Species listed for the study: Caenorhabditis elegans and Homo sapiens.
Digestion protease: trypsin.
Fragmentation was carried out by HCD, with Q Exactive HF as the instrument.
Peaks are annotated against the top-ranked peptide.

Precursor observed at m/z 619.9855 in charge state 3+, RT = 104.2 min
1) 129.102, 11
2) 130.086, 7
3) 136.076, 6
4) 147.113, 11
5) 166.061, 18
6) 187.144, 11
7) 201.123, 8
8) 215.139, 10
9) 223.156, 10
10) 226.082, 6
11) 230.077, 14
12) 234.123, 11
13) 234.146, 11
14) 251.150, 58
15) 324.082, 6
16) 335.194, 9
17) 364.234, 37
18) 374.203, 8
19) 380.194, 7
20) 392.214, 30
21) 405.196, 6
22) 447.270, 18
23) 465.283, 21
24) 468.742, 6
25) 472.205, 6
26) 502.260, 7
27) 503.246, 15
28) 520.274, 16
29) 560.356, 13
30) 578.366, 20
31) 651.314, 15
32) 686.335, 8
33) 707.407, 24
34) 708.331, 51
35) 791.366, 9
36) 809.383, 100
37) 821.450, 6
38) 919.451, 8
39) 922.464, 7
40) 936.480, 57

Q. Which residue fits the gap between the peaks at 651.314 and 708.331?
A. The difference is 57.017, which corresponds to glycine (G), residue mass 57.021.

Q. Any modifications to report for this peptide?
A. No.

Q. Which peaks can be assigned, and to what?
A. 129.10 is y1-H2O; 130.09 is y1-NH3; 147.11 is y1; 187.14 is internal LT-CO; 215.14 is internal LT; 223.16 is a2; 230.08 is internal ND; 234.15 is y2; 251.15 is b2; 335.19 is y3; 364.23 is b3; 374.20 is y4-H2O; 392.21 is y4; 405.20 is y8(2+); 447.27 is b4-H2O; 465.28 is b4; 468.74 is b8(2+); 472.21 is internal LEND; 502.26 is y5-H2O; 503.25 is y5-NH3; 520.27 is y5; 560.36 is b5-H2O; 578.37 is b5; 651.31 is y6; 707.41 is b6; 708.33 is y7; 791.37 is y8-H2O; 809.38 is y8; 821.45 is b7; 919.45 is b8-NH3; 922.46 is y9; 936.48 is b8

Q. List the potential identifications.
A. IHLTLENDITGMQGTSK, 99%

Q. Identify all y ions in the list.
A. y1, y2, y3, y4, y5, y6, y7, y8 and y9.